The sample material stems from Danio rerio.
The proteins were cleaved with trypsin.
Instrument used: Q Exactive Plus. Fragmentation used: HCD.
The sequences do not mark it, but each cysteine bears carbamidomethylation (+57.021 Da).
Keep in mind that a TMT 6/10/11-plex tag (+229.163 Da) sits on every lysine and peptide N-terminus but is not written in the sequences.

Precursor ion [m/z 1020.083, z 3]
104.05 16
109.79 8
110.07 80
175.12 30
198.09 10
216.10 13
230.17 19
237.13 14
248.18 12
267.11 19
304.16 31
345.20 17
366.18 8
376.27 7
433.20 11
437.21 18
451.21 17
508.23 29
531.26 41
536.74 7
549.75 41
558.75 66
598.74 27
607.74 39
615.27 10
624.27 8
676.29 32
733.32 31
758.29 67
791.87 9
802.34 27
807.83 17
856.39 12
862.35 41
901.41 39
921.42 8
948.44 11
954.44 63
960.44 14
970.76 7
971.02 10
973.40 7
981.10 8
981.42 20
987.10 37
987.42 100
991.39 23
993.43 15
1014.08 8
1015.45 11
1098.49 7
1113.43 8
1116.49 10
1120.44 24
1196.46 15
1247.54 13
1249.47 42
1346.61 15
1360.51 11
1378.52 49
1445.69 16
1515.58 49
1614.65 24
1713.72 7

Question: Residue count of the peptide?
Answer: It contains 25 residues.

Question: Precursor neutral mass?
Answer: Evaluating 3 × (m/z − 1.00728) gives 3057.227 Da.

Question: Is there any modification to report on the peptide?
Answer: Yes, it has phosphorylation on S6.

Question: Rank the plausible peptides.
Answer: DADSDS[+79.9663]VNTMVVHEEEEGEGGEEER
How sure: high

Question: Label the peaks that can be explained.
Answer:
m/z 104.05: imm M
m/z 110.07: imm H
m/z 175.12: y(1)
m/z 198.09: internal NT-H2O
m/z 216.10: internal NT
m/z 230.17: whole tag
m/z 237.13: internal VH
m/z 267.11: internal HE
m/z 304.16: y(2)
m/z 345.20: b(1)
m/z 366.18: internal VHE
m/z 433.20: y(3)
m/z 531.26: b(3)
m/z 676.29: y(6)
m/z 733.32: b(5)
m/z 758.29: y(13)^2
m/z 791.87: b(13)-H3PO4^2
m/z 802.34: b(6)-H3PO4
m/z 807.83: y(14)^2
m/z 856.39: b(14)-H3PO4^2
m/z 862.35: y(8)
m/z 901.41: b(7)-H3PO4
m/z 973.40: y(17)^2
m/z 987.42: parent-H3PO4^3
m/z 991.39: y(9)
m/z 1014.08: parent-H2O^3
m/z 1015.45: b(8)-H3PO4
m/z 1113.43: b(8)
m/z 1116.49: b(9)-H3PO4
m/z 1120.44: y(10)
m/z 1196.46: b(9)-H2O
m/z 1247.54: b(10)-H3PO4
m/z 1249.47: y(11)
m/z 1346.61: b(11)-H3PO4
m/z 1360.51: y(12)-H2O
m/z 1378.52: y(12)
m/z 1445.69: b(12)-H3PO4
m/z 1515.58: y(13)
m/z 1614.65: y(14)
m/z 1713.72: y(15)

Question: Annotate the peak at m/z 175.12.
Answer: Assignment for m/z 175.12: y(1), i.e. the last residue (R), charge 1+.